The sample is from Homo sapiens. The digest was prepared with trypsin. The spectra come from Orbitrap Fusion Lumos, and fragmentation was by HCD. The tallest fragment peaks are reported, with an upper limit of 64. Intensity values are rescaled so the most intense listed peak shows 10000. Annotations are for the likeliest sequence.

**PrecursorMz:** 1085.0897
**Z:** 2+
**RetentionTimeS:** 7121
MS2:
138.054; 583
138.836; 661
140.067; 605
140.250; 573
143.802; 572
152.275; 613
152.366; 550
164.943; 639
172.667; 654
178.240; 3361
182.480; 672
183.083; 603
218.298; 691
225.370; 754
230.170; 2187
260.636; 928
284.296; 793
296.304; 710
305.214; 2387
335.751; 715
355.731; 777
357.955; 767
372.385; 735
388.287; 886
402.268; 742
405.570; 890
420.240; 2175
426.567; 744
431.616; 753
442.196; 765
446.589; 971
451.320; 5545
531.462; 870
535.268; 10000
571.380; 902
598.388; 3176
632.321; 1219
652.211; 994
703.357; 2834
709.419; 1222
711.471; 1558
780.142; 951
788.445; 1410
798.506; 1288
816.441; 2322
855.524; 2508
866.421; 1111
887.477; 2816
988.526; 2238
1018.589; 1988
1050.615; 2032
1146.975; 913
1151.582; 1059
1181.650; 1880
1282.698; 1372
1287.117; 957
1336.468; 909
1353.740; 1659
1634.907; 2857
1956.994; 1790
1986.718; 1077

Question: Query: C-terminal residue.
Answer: Lysine (K)

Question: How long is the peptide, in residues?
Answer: Length: 14 residues.

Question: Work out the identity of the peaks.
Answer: 451.320 y1 +K[TMTpro], 598.388 y2 +F, 711.471 y3 +L, 798.506 y4 +S, 855.524 y5 +G, 1018.589 y6 +Y, 1181.650 y7 +Y, 1282.698 y8 +T, 1353.740 y9 +A, 1634.907 y12 +PAL, 420.240 b1 +[TMTpro]-D, 535.268 b2 +D, 632.321 b3 +P, 703.357 b4 +A, 816.441 b5 +L, 887.477 b6 +A, 988.526 b7 +T, 1151.582 b8 +Y, 788.445 a5, 305.214 intact tag

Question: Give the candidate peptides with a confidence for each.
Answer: [TMTpro]-DDPALATYYGSLFK[TMTpro], 99%

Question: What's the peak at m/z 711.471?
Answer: m/z 711.471, ion y3, the last 3 residues (LFK), charge 1+.